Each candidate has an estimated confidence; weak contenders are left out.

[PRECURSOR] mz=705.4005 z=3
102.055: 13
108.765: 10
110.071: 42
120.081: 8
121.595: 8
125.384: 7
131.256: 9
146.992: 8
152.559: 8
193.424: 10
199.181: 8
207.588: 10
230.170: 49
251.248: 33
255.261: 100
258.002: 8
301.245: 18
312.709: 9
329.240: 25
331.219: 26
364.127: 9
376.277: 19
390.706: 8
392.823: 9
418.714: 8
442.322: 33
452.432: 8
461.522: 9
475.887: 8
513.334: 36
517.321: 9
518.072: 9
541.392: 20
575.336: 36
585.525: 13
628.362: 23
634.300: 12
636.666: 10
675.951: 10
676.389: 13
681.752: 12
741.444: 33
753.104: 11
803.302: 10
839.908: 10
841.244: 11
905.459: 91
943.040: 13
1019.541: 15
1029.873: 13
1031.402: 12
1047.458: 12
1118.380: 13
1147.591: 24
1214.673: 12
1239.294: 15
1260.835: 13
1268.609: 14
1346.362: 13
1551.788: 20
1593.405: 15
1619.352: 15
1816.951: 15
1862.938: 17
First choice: [+229.1629]-TPFTNDIEIIIDHK[+229.1629], 99%
Explained intensity: 36%
Backbone bonds with an ion: 9 of 13
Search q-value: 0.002
Order taken from the database: P2-F3, N5-D6, I7-E8
Ion assignments: 905.459 b6; 230.170 intact tag; 110.071 imm. H; 575.336 b3; 513.334 y2; 741.444 y4; 331.219 b1; 1147.591 b8; 628.362 y3; 376.277 y1; 676.389 b4; 102.055 imm. E; 120.081 imm. F

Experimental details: This sample is of Mytilus galloprovincialis origin. Protease used: trypsin. The mass spectrometer was LTQ Orbitrap Elite.